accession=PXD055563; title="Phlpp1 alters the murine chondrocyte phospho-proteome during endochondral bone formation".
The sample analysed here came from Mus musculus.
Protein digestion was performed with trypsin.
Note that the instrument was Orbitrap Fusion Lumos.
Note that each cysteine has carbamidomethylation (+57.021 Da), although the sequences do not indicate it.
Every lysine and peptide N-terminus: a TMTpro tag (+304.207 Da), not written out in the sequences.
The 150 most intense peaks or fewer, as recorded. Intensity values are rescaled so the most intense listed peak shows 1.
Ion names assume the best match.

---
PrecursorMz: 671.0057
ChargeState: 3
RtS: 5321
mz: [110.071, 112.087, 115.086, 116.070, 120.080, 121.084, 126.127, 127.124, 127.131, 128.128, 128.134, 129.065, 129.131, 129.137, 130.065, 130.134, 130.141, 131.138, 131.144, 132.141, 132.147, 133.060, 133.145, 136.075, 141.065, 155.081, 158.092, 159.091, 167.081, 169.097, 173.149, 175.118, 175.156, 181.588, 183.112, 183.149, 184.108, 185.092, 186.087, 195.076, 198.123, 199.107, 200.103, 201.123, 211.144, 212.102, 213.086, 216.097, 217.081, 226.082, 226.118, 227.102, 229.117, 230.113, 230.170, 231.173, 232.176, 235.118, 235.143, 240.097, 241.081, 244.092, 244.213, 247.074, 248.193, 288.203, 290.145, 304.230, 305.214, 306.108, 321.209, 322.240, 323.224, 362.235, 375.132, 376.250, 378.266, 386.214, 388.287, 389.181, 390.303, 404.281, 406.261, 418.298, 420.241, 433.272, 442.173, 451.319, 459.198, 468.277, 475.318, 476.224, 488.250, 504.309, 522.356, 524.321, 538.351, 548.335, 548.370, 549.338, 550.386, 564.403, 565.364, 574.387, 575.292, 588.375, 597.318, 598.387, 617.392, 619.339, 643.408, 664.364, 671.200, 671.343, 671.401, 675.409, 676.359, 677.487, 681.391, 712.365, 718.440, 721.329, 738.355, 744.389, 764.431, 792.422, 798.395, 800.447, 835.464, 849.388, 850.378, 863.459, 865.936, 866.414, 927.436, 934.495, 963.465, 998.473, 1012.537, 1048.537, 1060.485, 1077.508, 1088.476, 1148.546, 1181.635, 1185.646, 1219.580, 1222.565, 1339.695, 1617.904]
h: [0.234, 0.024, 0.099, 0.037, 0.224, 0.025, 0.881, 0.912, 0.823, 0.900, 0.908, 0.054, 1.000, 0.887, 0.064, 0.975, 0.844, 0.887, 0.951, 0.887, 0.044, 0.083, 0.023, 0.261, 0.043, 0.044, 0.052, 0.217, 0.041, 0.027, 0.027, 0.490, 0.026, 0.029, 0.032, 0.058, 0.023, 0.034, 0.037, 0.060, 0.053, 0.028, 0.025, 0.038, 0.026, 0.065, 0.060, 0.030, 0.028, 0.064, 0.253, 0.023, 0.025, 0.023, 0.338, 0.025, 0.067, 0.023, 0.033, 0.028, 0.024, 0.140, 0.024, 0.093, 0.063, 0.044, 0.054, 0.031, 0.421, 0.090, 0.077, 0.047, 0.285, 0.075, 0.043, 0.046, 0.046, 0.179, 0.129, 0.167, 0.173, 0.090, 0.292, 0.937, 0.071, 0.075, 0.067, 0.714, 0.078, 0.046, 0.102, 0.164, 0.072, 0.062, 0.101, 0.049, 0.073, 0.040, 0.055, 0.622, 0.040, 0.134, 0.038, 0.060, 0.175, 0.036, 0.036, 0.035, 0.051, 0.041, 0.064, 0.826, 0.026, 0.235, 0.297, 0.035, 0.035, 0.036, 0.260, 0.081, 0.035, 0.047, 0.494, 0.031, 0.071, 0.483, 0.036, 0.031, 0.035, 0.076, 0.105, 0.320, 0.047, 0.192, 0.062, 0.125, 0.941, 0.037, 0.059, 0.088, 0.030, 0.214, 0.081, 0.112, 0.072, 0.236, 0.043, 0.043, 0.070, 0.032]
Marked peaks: y1 (175.118), y2 (290.145), y3 (476.224), y4 (575.292), y5 (738.355), y6 (866.414), y7 (963.465), y8 (1077.508), y9 (1148.546), y10 (1219.580), b1 (418.298), b2 (549.338), b3 (664.364), b4 (792.422), b5 (863.459), b6 (934.495), b7 (1048.537), y1-NH3 (158.092), y3-NH3 (459.198), y5-NH3 (721.329), y6-NH3 (849.388), y8-NH3 (1060.485), a1 (390.303), a4 (764.431), a5 (835.464), int(NP-CO) (184.108), int(AN) (186.087), int(PQ-CO) (198.123), int(QA) (200.103), int(NP) (212.102), int(DQ-CO) (216.097), int(PQ) (226.118), int(DQ) (244.092), int(MD) (247.074), int(MDQ) (375.132), int(PQY) (389.181), int(PQYV) (488.250), imm R-NH3 (112.087), imm Y (136.075), imm W (159.091), cleaved tag (305.214), reporter ion (126.127), reporter ion (127.124), reporter ion (127.131), reporter ion (128.128), reporter ion (128.134), reporter ion (129.131), reporter ion (129.137), reporter ion (130.134), reporter ion (130.141), reporter ion (131.138), reporter ion (131.144), reporter ion (132.141), reporter ion (132.147), reporter ion (133.145)
Shortlist:
#1 IMDQAANPQYVWDR [secure, 99%]
Modified residues: only the fixed ones | Calculated monoisotopic mass: 2009.9954 Da | Error: -0.1 ppm | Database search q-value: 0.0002 | From protein: CLIP-associating protein 1 (Clasp1, Q80TV8) | Order not shown by the fragments: none